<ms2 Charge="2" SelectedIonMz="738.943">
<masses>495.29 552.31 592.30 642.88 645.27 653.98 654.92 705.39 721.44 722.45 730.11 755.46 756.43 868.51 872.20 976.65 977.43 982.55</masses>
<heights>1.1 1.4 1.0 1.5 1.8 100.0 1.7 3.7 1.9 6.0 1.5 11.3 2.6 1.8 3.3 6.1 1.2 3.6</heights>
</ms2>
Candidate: GIPNLNIPGLLDLK (90%)
Explained intensity: 85%
Cleavages seen: 3 of 13
Order taken from the database: G1-I2, P3-L5, N6-I7, P8-K14
Assigned peaks:
m/z 495.29: b5
m/z 592.30: b6-NH3
m/z 653.98: y12++
m/z 705.39: b7-NH3
m/z 722.45: b7
m/z 755.46: y7
m/z 756.43: y7 13C
m/z 982.55: y9

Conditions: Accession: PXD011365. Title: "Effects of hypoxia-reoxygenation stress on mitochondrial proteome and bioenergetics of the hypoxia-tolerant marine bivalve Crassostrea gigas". The biological material was derived from Magallana gigas. Sample conditions: material: gill mitochondria; extract: phosphoprotein-enriched mitochondrial proteins. The enzyme used for digestion was trypsin. The fragment scans are low resolution (about ±0.5 m/z).